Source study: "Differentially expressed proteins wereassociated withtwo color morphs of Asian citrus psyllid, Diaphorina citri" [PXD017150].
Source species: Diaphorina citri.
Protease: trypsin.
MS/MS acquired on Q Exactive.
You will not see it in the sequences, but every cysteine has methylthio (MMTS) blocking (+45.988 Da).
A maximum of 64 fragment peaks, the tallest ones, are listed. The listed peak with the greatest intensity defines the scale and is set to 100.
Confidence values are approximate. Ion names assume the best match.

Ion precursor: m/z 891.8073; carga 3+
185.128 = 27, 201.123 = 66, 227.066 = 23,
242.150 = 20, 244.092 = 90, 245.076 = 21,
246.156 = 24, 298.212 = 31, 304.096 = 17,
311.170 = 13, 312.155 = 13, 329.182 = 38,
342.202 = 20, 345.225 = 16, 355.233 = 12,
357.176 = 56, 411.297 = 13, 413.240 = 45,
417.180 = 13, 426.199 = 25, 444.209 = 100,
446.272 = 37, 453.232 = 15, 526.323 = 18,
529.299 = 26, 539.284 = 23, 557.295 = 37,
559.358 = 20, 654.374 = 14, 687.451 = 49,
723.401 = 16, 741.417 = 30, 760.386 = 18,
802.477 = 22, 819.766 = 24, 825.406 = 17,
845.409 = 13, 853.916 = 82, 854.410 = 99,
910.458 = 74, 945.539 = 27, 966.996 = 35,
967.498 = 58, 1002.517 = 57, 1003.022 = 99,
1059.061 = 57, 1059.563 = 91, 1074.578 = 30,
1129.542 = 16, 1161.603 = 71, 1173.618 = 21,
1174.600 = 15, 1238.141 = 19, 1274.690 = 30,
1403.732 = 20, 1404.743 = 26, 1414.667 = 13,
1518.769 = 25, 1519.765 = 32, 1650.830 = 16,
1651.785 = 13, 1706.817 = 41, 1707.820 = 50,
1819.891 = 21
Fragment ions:
| m/z | ion |
|---|---|
| 444.209 | b4 |
| 1003.022 | y18 2+ iso1 |
| 854.410 | y15 2+ iso1 |
| 1059.563 | y19 2+ iso1 |
| 244.092 | int(QD) |
| 853.916 | y15 2+ |
| 910.458 | y16 2+ |
| 1161.603 | y10 |
| 201.123 | b2 |
| 967.498 | y17 2+ iso1 |
| 1059.061 | y19 2+ |
| 1002.517 | y18 2+ |
| 357.176 | int(LQD) |
| 1707.820 | y15 iso1 |
| 687.451 | y6 |
| 413.240 | int(DIIA) |
| 1706.817 | y15 |
| 329.182 | b3 |
| 557.295 | b5 |
| 446.272 | y4 |
| 966.996 | y17 2+ |
| 1519.765 | y13 iso1 |
| 298.212 | int(IIA) |
| 1274.690 | y11 |
| 1074.578 | y9 |
| 741.417 | b7 |
| 945.539 | y8 |
| 185.128 | int(IA) |
| 529.299 | a5 |
| 1404.743 | y12 iso1 |
| 426.199 | b4-H2O |
| 1518.769 | y13 |
| 246.156 | y2 |
| 539.284 | b5-H2O |
| 227.066 | int(DE-H2O) |
| 802.477 | y7 |
| 245.076 | int(DE) |
| 1819.891 | y16 |
| 559.358 | y5 |
| 342.202 | int(DII) |
| 242.150 | int(LQ) |
| 1403.732 | y12 |
| 304.096 | int(GMD) |
| 825.406 | y14 2+ |
| 345.225 | y3 |
| 723.401 | b7-H2O |
| 312.155 | b3-NH3 |
| 845.409 | y15-NH3 2+ |
| 417.180 | int(LGMD) |
| 411.297 | int(IIAI) |
| 311.170 | b3-H2O |
| 355.233 | int(AILG) |
Top hit: SLQDIIAILGMDELSEE(me)DKLTVAR, probability 85% or something else, probability 15%
Modified residues: methylation on E17 | Formula: C115H197N29O41S | Monoisotopic mass: 2672.3942 Da | Backbone bonds with an ion: 21 of 23 | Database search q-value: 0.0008 | Protein match: ATP synthase subunit beta (LOC103512041, A0A3Q0J398) | Residues: 202-225 | Neutral mass: 2672.400 Da